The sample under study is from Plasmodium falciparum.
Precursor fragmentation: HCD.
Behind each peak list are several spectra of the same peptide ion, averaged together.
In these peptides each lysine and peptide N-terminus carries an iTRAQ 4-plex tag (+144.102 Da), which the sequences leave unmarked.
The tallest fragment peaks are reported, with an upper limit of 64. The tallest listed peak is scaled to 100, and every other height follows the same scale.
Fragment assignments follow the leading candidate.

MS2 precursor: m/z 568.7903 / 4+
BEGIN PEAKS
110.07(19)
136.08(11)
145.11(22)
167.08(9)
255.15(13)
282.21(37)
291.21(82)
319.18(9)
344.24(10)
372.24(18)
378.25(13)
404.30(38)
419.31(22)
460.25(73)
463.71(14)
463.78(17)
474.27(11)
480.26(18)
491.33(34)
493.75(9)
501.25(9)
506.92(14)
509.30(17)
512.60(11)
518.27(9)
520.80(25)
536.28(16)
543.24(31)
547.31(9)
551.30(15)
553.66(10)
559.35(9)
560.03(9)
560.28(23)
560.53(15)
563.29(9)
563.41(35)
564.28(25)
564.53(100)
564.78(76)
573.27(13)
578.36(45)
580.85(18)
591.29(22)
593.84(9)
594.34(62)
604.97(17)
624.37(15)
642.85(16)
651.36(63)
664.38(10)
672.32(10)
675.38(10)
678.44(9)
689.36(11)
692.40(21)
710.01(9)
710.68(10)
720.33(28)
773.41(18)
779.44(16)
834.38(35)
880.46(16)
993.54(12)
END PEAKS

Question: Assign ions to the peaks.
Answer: 291.21 [y1 +K] | 563.41 [y2 +K] | 282.21 [y2^2] | 678.44 [y3 +D] | 463.78 [y5^2 +TF] | 520.80 [y6^2 +N] | 594.34 [y7^2 +F] | 651.36 [y8^2 +N] | 480.26 [y9^3 +H] | 518.27 [y10^3 +N] | 604.97 [y12^3 +ME] | 672.32 [y14^3 +SD] | 460.25 [b3 +LSD] | 591.29 [b4 +M] | 720.33 [b5 +E] | 834.38 [b6 +N] | 543.24 [b8^2 +HN] | 642.85 [y8-NH3^2] | 563.29 [a4] | 564.28 [precursor-H2O^4] | 564.53 [precursor-NH3^4] | 110.07 [immonium H] | 145.11 [cleaved tag] | 564.78 [precursor-NH3^4 iso1]

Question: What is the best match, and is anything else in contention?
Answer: LSDMENHNFNTFDKK [very high]

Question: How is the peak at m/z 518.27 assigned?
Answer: m/z 518.27 corresponds to y10^3, i.e. the last 10 residues (NHNFNTFDKK), charge 3+.